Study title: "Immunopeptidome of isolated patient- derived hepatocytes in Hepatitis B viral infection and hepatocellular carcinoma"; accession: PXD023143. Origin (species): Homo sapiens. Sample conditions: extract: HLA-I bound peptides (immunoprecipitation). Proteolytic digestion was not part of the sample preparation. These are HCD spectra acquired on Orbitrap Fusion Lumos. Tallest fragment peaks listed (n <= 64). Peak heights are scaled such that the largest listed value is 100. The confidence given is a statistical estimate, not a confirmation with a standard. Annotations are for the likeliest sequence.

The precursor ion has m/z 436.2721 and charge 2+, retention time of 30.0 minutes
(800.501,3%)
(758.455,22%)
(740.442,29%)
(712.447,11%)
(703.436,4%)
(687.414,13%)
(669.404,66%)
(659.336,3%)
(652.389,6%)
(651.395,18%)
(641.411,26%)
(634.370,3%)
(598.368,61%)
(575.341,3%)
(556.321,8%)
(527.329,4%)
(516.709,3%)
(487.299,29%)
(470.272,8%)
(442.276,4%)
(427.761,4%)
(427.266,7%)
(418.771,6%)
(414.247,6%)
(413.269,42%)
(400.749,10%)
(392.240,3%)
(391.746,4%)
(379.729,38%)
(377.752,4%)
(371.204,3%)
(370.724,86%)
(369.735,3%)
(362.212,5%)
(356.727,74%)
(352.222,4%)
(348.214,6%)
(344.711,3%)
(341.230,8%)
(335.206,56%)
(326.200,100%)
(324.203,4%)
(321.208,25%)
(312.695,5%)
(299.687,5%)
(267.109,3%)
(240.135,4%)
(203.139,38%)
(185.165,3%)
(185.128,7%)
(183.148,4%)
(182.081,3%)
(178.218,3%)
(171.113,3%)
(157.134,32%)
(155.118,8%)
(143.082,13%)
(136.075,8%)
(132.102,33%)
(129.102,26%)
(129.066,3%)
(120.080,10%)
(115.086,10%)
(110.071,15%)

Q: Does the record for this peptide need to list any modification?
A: None to report.

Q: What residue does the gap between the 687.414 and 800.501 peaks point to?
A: The gap is 113.087, which matches leucine or isoleucine (L/I), residue mass 113.084.

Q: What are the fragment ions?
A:
y1 +L 132.102
y2 +A 203.139
y6 687.414
y7 +L 800.501
y7^2+ 400.749
b2 +AL 185.128
b3 +R 341.230
b4 +E 470.272
b5 +K 598.368
b5^2+ 299.687
b6 +A 669.404
b6^2+ 335.206
b7 +A 740.442
b7^2+ 370.724
y7-H2O^2+ 391.746
y7-NH3^2+ 392.240
b3-NH3 324.203
b6-H2O 651.395
b6-H2O^2+ 326.200
b7-NH3^2+ 362.212
a2 157.134
a4 442.276
a6 641.411
a7 712.447
precursor-H2O^2+ 427.266
precursor-NH3^2+ 427.761
internal AA-CO 115.086
internal AA 143.082
internal REK 414.247
internal LREK 527.329

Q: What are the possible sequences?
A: ALREKAAL
Reliability: firm
Other contenders: nothing close

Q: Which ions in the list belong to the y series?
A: y1, y2, y6 and y7.